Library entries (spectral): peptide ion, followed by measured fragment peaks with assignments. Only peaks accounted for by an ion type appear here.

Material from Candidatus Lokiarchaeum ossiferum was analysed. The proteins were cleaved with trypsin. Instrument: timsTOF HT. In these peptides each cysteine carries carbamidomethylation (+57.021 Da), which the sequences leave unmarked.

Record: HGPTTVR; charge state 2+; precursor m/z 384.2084
195.088 | 16 b2 / 300.155 | 22 int(PTT) / 357.174 | 18 int(GPTT) / 375.205 | 14 precursor-18^2+ / 375.233 | 20 y3 / 476.281 | 30 y4 / 555.321 | 21 y5-18 / 573.335 | 553 y5 / 613.333 | 55 y6-17 / 630.357 | 1000 y6
Estimated confidence: confident

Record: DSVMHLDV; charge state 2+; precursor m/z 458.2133
274.142 | 58 a3 / 366.175 | 79 int(HLD) / 368.175 | 91 int(VMH) / 382.192 | 191 int(MHL) / 481.257 | 140 int(VMHL) / 483.260 | 177 y4 / 497.219 | 247 int(MHLD) / 570.233 | 144 b5 / 596.285 | 414 y5-18 / 614.294 | 1000 y5 /
683.318 | 144 b6 / 713.369 | 375 y6 / 798.346 | 255 b7 / 800.403 | 78 y7
Estimated confidence: confident

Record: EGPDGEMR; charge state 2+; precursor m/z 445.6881
289.133 | 81 y2-17 / 306.158 | 181 y2 / 343.646 | 50 y6-18^2+ / 352.657 | 254 y6^2+ / 381.139 | 51 b4-18 / 492.222 | 1000 y4 / 589.238 | 159 y5-18 / 607.249 | 853 y5 / 686.292 | 53 y6-18 / 704.301 | 396 y6 /
761.319 | 94 y7
Estimated confidence: confident

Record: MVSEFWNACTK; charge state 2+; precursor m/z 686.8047
364.149 | 115 int(SEF) / 408.196 | 103 y3 / 479.228 | 216 y4 / 562.745 | 153 y9-18^2+ / 571.748 | 89 y9^2+ / 576.249 | 97 b5-18 / 593.274 | 396 y5 / 594.268 | 109 b5 / 677.806 | 296 precursor-18^2+ / 779.351 | 603 y6 /
926.421 | 402 y7 / 1055.465 | 89 y8 / 1142.499 | 1000 y9 / 1241.563 | 168 y10
Estimated confidence: confident

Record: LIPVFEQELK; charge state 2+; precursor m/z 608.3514
199.179 | 16 a2 / 344.196 | 38 int(PVF) / 389.239 | 24 y3 / 495.270 | 1000 y8^2+ / 499.282 | 26 y4-18 / 500.265 | 22 y4-17 / 517.300 | 83 y4 / 534.220 | 42 int(FEQE) / 551.817 | 28 y9^2+ / 601.297 | 62 int(PVFEQ) /
646.340 | 146 y5 / 793.410 | 822 y6 / 892.480 | 258 y7 / 972.514 | 15 y8-17 / 989.532 | 750 y8
Estimated confidence: confident